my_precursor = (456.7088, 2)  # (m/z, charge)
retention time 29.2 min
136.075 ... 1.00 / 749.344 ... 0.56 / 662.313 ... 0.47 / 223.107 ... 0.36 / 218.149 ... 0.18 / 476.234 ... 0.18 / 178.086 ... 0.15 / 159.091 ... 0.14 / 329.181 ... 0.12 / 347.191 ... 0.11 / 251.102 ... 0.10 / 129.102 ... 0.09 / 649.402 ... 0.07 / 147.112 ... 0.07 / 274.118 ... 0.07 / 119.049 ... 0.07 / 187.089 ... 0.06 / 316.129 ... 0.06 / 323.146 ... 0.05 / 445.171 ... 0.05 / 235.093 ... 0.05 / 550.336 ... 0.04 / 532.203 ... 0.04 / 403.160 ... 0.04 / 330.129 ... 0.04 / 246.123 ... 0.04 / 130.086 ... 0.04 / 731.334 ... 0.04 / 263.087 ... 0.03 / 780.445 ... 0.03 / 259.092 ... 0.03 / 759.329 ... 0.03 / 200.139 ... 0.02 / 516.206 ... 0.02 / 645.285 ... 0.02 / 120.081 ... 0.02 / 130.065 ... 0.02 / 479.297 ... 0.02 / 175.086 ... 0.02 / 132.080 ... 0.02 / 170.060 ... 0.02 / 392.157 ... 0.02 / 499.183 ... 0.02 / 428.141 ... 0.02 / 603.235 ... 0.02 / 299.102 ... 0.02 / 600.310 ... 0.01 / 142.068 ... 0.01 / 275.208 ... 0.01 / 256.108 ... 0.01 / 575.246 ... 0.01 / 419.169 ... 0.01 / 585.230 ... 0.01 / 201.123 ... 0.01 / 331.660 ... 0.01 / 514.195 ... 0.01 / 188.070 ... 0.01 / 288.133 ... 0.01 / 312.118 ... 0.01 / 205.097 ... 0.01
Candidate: YSWEEAK, 99%
Mods: none; Formula: C42H57N9O14; Calculated monoisotopic mass: 911.4025 Da; Explained intensity: 83%; Precursor neutral mass: 911.403 Da; Stretches of unproven order: none
Peak identities:
136.075: Imm-Y
749.344: y6
662.313: y5
223.107: a2
218.149: y2
476.234: y4
159.091: Imm-W
329.181: y3-H2O
347.191: y3
251.102: b2
129.102: y1-H2O
147.112: y1
274.118: internal SW
316.129: internal WE
323.146: y5-NH3^2+
445.171: internal WEE
532.203: internal SWEE
403.160: internal SWE
330.129: internal EEA
246.123: internal SW-CO
130.086: y1-NH3
731.334: y6-H2O
259.092: internal EE
200.139: y2-H2O
516.206: internal WEEA
645.285: y5-NH3
256.108: internal SW-H2O
419.169: b3-H2O
201.123: y2-NH3
331.660: y5^2+
288.133: internal WE-CO
312.118: internal EEA-H2O

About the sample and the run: Organism of origin: Homo sapiens. Precursor fragmentation: HCD.